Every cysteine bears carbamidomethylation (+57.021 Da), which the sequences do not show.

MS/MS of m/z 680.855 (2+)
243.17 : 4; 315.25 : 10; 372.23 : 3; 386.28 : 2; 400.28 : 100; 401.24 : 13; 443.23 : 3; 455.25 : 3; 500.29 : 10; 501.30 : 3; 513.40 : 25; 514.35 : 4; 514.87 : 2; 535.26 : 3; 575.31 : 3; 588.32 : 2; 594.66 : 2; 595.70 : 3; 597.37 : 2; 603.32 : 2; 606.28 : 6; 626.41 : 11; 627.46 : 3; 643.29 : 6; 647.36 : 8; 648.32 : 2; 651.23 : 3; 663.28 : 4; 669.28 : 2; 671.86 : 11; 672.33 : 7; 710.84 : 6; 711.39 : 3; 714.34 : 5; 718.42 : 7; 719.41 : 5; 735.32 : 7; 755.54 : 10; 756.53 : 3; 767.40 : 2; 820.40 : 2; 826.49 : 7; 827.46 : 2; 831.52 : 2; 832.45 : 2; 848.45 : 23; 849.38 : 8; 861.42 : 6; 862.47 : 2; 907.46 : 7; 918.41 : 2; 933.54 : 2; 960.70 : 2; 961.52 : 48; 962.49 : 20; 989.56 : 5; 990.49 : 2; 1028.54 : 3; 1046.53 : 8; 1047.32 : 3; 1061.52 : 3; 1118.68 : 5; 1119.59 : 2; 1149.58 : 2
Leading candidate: IEEYAELIPAGR [0.99]
Modifications: none; Formula: C61H97N15O20; Protein's organism: Prymnesium parvum; Measured neutral mass: 1359.695 Da
Fragment ions: {"y(4)": 400.28, "y(5) +I": 513.40, "y(6) +L": 626.41, "y(7) +E": 755.54, "y(8) +A": 826.49, "y(9) +Y": 989.56, "y(10) +E": 1118.68, "b(2) +IE": 243.17, "b(3) +E": 372.23, "b(4) +Y": 535.26, "b(5) +A": 606.28, "b(6) +E": 735.32, "b(7) +L": 848.45, "b(8) +I": 961.52, "b(5)-H2O": 588.32, "a(7)": 820.40, "a(8)": 933.54, "prec-H2O²⁺": 671.86, "y(4) iso1": 401.24, "y(5) iso1": 514.35, "y(6) iso1": 627.46, "y(7) iso1": 756.53, "y(8) iso1": 827.46, "b(7) iso1": 849.38, "b(8) iso1": 962.49, "y(9) iso1": 990.49, "y(10) iso1": 1119.59}

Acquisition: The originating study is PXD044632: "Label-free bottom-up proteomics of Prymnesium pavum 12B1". The sample under study is from Prymnesium parvum. Experimental condition: strain: 12B1; material: lyophilized cell pellet; extract: tryptic peptides (urea/SDS lysate). Peptides were generated by digestion with trypsin. Setup: Orbitrap Fusion, CID. MS2 resolution: low (0.5 m/z tolerance).